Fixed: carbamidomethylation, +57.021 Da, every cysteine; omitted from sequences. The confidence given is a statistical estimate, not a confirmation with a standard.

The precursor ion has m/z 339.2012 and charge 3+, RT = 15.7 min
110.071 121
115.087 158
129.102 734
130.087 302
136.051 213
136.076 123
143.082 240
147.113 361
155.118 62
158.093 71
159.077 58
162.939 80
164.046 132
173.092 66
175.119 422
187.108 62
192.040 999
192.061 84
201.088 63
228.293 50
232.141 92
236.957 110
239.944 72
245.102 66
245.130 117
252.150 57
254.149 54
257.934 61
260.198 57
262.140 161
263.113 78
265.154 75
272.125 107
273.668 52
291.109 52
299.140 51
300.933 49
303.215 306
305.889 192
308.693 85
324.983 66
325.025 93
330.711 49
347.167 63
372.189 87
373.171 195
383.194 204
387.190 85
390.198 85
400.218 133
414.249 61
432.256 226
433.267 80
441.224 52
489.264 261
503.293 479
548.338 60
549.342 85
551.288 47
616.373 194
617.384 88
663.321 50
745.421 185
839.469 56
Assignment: KAAEIAEKR, very strong, 99%
Modifications: none
Calculated monoisotopic mass: 1014.5822 Da
Precursor mass error: -0.4 ppm
Matched intensity: 28%
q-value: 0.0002
Protein match: Mitochondrial aldehyde dehydrogenase (692889, Q2F5Y9)
Taxon: Bombyx mori
Fragment annotation: 175.12 y1, 303.22 y2, 432.26 y3, 503.29 y4, 252.15 y4(2+), 616.37 y5, 308.69 y5(2+), 745.42 y6, 400.22 b4, 158.09 y1-NH3, 414.25 y3-H2O, 254.15 b3-NH3, 383.19 b4-NH3, 272.13 internal AAE

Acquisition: The sample under study is from Bombyx mori. Sample conditions: material: whole animal; time: egg, freshly laid (white); stage: egg. Cleavage enzyme: trypsin. For these measurements the instrument was Orbitrap Exploris 480 and fragmentation was done by HCD.